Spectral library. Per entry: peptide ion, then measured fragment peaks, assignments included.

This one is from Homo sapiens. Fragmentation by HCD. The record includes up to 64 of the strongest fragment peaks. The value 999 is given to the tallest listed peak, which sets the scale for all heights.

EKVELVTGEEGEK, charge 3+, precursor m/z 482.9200
110.072 <156>
113.071 <88>
120.081 <82>
129.055 <111>
129.103 <523> "y1-H2O"
130.087 <81> "y1-NH3"
136.076 <288>
143.118 <38>
147.113 <191> "y1"
159.077 <82>
173.130 <117>
175.120 <146>
187.073 <101>
200.104 <79>
201.124 <107>
217.083 <73>
229.120 <74>
235.145 <336>
240.135 <160> "b2-H2O"
245.078 <67>
258.147 <98> "b2"
263.141 <100>
303.180 <102>
333.179 <182> "y3"
339.205 <96> "b3-H2O"
342.204 <63> "internal-VEL"
357.215 <70> "b3"
375.170 <121> "y7++"
380.937 <36>
392.184 <40>
407.819 <44>
425.830 <202>
443.843 <99>
444.216 <88> "y4-H2O"
444.840 <126>
461.251 <103>
462.219 <181> "y4"
464.254 <91>
468.251 <93> "b4-H2O"
470.911 <90>
471.245 <116>
486.259 <39> "b4"
489.259 <392>
536.320 <38>
553.339 <88>
560.298 <297>
574.334 <174>
581.332 <323> "b5-H2O"
591.265 <89> "y5"
599.343 <186> "b5"
602.288 <103>
603.319 <73>
631.333 <136>
648.285 <655> "y6"
680.406 <43> "b6-H2O"
698.419 <38> "b6"
701.359 <85>
703.376 <570>
723.414 <82>
745.374 <193>
746.390 <43>
749.335 <999> "y7"
766.372 <185>
866.441 <188>
Reliability: 99%

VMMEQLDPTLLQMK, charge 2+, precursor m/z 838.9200
120.081 <121>
129.103 <91> "y1-H2O"
147.113 <68> "y1"
155.118 <175>
199.181 <57> "internal-LL-CO"
201.123 <74> "internal-LD-CO"
203.122 <402> "a2"
213.160 <59>
215.139 <96> "internal-TL"
227.103 <77>
227.176 <64> "internal-LL"
229.118 <35> "internal-LD"
231.117 <500> "b2"
233.095 <58> "internal-ME-CO"
240.099 <78> "internal-EQ-H2O"
242.150 <33> "internal-QL"
243.136 <112>
258.109 <80> "internal-EQ"
261.091 <167> "internal-ME"
278.154 <77> "y2"
340.188 <28>
357.177 <68> "internal-QLD"
362.158 <88> "b3"
372.178 <90>
388.202 <72> "y3-H2O"
389.146 <203> "internal-MEQ"
392.131 <61> "internal-MME"
406.213 <109> "y3"
440.259 <31>
491.200 <87> "b4"
519.297 <199> "y4"
520.190 <35> "internal-MMEQ"
520.309 <31>
540.311 <34>
553.335 <59> "internal-PTLLQ"
584.818 <31>
585.324 <61>
617.260 <60>
619.260 <69> "b5"
632.377 <92> "y5"
650.403 <32>
684.374 <58> "internal-PTLLQM"
688.374 <65>
688.880 <69>
732.344 <35> "b6"
812.466 <30> "y7-H2O"
829.395 <29>
830.327 <33>
830.482 <999> "y7"
847.365 <57> "b7"
857.971 <105>
945.510 <607> "y8"
983.560 <33>
986.559 <151>
1057.599 <35>
1058.591 <375> "y9"
1169.626 <153> "y10-NH3"
1186.649 <233> "y10"
1263.714 <105>
1297.683 <33> "y11-H2O"
1315.706 <168> "y11"
1316.692 <170>
1375.744 <97>
1446.737 <129> "y12"
Reliability: 90%